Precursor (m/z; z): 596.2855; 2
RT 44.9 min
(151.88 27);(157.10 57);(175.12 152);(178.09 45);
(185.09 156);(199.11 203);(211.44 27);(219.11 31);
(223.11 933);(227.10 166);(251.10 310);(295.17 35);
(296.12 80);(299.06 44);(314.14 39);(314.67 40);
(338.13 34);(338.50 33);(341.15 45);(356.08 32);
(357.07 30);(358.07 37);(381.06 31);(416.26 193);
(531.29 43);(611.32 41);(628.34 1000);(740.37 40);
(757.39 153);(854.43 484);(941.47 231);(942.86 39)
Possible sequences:
1. SYSPEPDQLR: high, 99%
Modified residues: none; Monoisotopic mass: 1190.5568 Da; Mass error: -0.3 ppm; Matched intensity: 91%; Source protein: Tripeptidyl-peptidase 1 (TPP1, F6TJX5); Residues: 41-50; Taxon: Equus caballus; Neutral mass: 1190.556 Da; Stretches of unproven order: S1-Y2, Q8-L9
Peak labels:
  175.12 y1+
  416.26 y3+
  531.29 y4+
  628.34 y5+
  314.67 y5++
  757.39 y6+
  854.43 y7+
  941.47 y8+
  251.10 b2+
  338.13 b3+
  611.32 y5-NH3+
  740.37 y6-NH3+
  223.11 a2+
  157.10 int(SP-CO)
  185.09 int(SP)
  199.11 int(PE-CO)
  227.10 int(PE)
  296.12 int(SPE-H2O)
  314.14 int(SPE)
  341.15 int(PDQ)

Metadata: Sample species: Equus caballus. The protease used was trypsin. Peptide fragmentation: HCD.